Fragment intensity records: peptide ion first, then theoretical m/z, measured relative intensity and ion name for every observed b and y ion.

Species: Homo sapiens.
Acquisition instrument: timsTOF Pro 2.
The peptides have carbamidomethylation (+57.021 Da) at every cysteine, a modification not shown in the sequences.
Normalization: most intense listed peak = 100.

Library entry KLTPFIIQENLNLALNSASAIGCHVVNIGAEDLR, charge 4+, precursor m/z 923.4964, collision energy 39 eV
288.20 : 71 "y2"
343.23 : 50 "b3"
403.23 : 31 "y3"
407.27 : 16 "b7++"
440.29 : 28 "b4"
471.29 : 35 "b8++"
532.27 : 15 "y4"
535.82 : 34 "b9++"
587.36 : 31 "b5"
592.84 : 33 "b10++"
603.31 : 22 "y5"
611.83 : 22 "y11++"
649.38 : 44 "b11++"
660.33 : 35 "y6"
700.44 : 58 "b6"
706.40 : 28 "b12++"
720.36 : 6 "y13++"
762.94 : 32 "b13++"
773.42 : 12 "y7"
776.90 : 38 "y14++"
798.46 : 45 "b14++"
812.42 : 19 "y15++"
813.52 : 6 "b7"
855.00 : 6 "b15++"
855.93 : 91 "y16++"
887.46 : 14 "y8"
891.45 : 33 "y17++"
912.02 : 13 "b16++"
934.97 : 41 "y18++"
941.58 : 28 "b8"
955.54 : 27 "b17++"
986.53 : 39 "y9"
991.06 : 12 "b18++"
991.99 : 78 "y19++"
1034.58 : 47 "b19++"
1048.53 : 100 "y20++"
1070.09 : 12 "b20++"
1070.62 : 7 "b9"
1084.05 : 91 "y21++"
1085.59 : 6 "y10"
1140.59 : 36 "y22++"
1184.67 : 15 "b10"
1197.61 : 42 "y23++"
1222.65 : 6 "y11"
1254.16 : 14 "y24++"
1297.75 : 30 "b11"
1303.69 : 24 "b24++"
1375.70 : 14 "y26++"
1382.68 : 7 "y12"
1411.79 : 15 "b12"
1439.71 : 21 "y13"
1439.73 : 12 "y27++"
1552.79 : 6 "y14"
1595.92 : 13 "b14"
1623.83 : 17 "y15"

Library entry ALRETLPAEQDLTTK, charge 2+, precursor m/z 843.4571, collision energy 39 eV
248.16 : 14 "y2"
341.23 : 27 "b3"
349.21 : 33 "y3"
462.29 : 58 "y4"
470.27 : 28 "b4"
571.32 : 35 "b5"
577.32 : 65 "y5"
684.40 : 41 "b6"
705.38 : 39 "y6"
781.46 : 63 "b7"
852.49 : 13 "b8"
981.54 : 35 "b9"
1002.51 : 42 "y9"
1109.59 : 16 "b10"
1115.59 : 100 "y10"
1224.62 : 61 "b11"
1337.71 : 28 "b12"
1438.75 : 34 "b13"

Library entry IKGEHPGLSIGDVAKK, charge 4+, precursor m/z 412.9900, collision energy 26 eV
223.16 : 22 "y4++"
275.21 : 36 "y2"
346.24 : 48 "y3"
360.20 : 46 "b7++"
365.73 : 62 "y7++"
416.74 : 29 "b8++"
428.25 : 34 "b4"
445.31 : 57 "y4"
460.25 : 100 "b9++"
560.34 : 47 "y5"
565.31 : 35 "b5"
617.36 : 93 "y6"
662.36 : 19 "b6"
719.38 : 47 "b7"
730.45 : 35 "y7"
817.48 : 9 "y8"
832.47 : 18 "b8"
919.50 : 38 "b9"
930.56 : 17 "y9"
1204.63 : 8 "b12"

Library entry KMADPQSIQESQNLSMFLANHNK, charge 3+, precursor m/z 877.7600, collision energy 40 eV
348.69 : 57 "y6++"
379.68 : 77 "b7++"
398.21 : 92 "y3"
436.22 : 53 "b8++"
446.21 : 97 "b4"
487.75 : 100 "y8++"
500.25 : 39 "b9++"
512.26 : 14 "y4"
531.26 : 51 "y9++"
564.77 : 45 "b10++"
583.29 : 33 "y5"
587.81 : 12 "y10++"
608.29 : 13 "b11++"
671.32 : 40 "b6"
672.32 : 18 "b12++"
696.38 : 73 "y6"
729.34 : 26 "b13++"
752.37 : 24 "y13++"
758.35 : 45 "b7"
785.88 : 39 "b14++"
829.40 : 50 "b15++"
843.45 : 88 "y7"
871.43 : 38 "b8"
894.92 : 66 "b16++"
974.49 : 51 "y8"
999.49 : 33 "b9"
1061.52 : 47 "y9"
1093.54 : 64 "y19++"
1128.54 : 13 "b10"
1174.60 : 37 "y10"
1186.57 : 87 "y21++"
1215.57 : 26 "b11"
1252.09 : 14 "y22++"
1288.65 : 12 "y11"
1343.63 : 11 "b12"
1416.71 : 11 "y12"

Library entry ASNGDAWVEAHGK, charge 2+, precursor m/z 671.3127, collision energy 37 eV
204.13 : 2 "y2"
273.12 : 16 "b3"
330.14 : 12 "b4"
341.19 : 54 "y3"
412.23 : 39 "y4"
445.17 : 22 "b5"
516.20 : 15 "b6"
541.27 : 52 "y5"
640.34 : 100 "y6"
702.28 : 14 "b7"
801.35 : 5 "b8"
826.42 : 43 "y7"
897.46 : 24 "y8"
1012.48 : 15 "y9"
1069.51 : 15 "y10"
1138.49 : 8 "b11"
1183.55 : 11 "y11"
1195.51 : 2 "b12"
1270.58 : 12 "y12"

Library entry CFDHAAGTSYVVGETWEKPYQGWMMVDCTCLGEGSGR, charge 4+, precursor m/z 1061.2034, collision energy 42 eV
376.19 : 64 "y4"
505.24 : 100 "y5"
548.73 : 59 "y10++"
562.26 : 44 "y6"
605.25 : 79 "b11++"
606.24 : 100 "y11++"
675.34 : 80 "y7"
683.30 : 33 "b13++"
747.82 : 81 "b14++"
759.29 : 33 "b7"
798.34 : 61 "b15++"
835.37 : 83 "y8"
1019.95 : 34 "b18++"
1068.48 : 69 "b19++"
1096.45 : 60 "y10"
1110.43 : 19 "b10"
1209.50 : 33 "b11"
1211.48 : 74 "y11"
1214.04 : 34 "b21++"
1242.55 : 81 "b22++"
1310.55 : 41 "y12"
1324.06 : 63 "y22++"
1335.59 : 34 "b23++"
1401.11 : 43 "b24++"
1441.59 : 56 "y13"
1466.63 : 53 "b25++"
1494.63 : 91 "b14"
1517.15 : 16 "y26++"
1573.68 : 41 "b27++"

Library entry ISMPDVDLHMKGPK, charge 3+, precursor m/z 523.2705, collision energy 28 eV
201.12 : 8 "b2"
301.19 : 40 "y3"
349.19 : 100 "y6++"
405.74 : 40 "y7++"
429.28 : 52 "y4"
463.25 : 17 "y8++"
512.78 : 76 "y9++"
560.32 : 45 "y5"
570.30 : 35 "y10++"
618.82 : 70 "y11++"
643.31 : 17 "b6"
684.34 : 47 "y12++"
697.38 : 22 "y6"
711.35 : 33 "b13++"
727.86 : 59 "y13++"
810.47 : 32 "y7"
925.49 : 8 "y8"
1024.56 : 13 "y9"
1139.59 : 23 "y10"
1236.64 : 30 "y11"